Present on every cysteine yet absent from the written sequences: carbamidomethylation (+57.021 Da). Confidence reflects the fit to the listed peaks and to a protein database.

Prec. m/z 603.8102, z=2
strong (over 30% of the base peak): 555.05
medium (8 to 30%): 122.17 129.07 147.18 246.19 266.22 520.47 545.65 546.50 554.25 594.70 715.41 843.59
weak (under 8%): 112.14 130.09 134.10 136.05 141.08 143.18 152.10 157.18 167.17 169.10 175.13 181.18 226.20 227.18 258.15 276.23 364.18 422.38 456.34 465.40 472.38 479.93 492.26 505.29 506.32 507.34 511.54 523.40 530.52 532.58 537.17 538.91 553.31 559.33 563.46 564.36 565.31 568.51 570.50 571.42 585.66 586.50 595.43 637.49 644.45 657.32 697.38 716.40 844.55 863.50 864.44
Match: S[Phospho]PVKATAPEVK (99%)
Mods: phosphorylation on S1
Molecular formula: C50H88N13O19P
Calculated mass: 1205.6057 Da
Precursor mass error: +0.1 ppm
Intensity explained: 54%
Bonds covered: 7 of 10
Species: Homo sapiens
Measured neutral mass: 1205.606 Da
Fragment matches:
y1-H2O 129.07
y1 147.18
b2-H3PO4 167.17
y2 246.19
b3-H3PO4 266.22
b3 364.18
b5-H3PO4 465.40
y4 472.38
b4 492.26
y10++ 520.47
p-H3PO4++ 555.05
b5 563.46
p-H2O++ 594.70
b7-H3PO4 637.49
y6 644.45
y7-H2O 697.38
y7 715.41
y7 iso1 716.40
y8 843.59
y8 iso1 844.55
b9-H3PO4 863.50

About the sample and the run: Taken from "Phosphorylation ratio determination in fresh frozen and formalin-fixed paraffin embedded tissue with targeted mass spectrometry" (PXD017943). The sample originates from Homo sapiens. Experimental condition: material: formalin-fixed paraffin-embedded brain tissue; clinical group: normal brain. The instrument used was Orbitrap Fusion Lumos. Expect fragment mass errors of up to 0.5 m/z.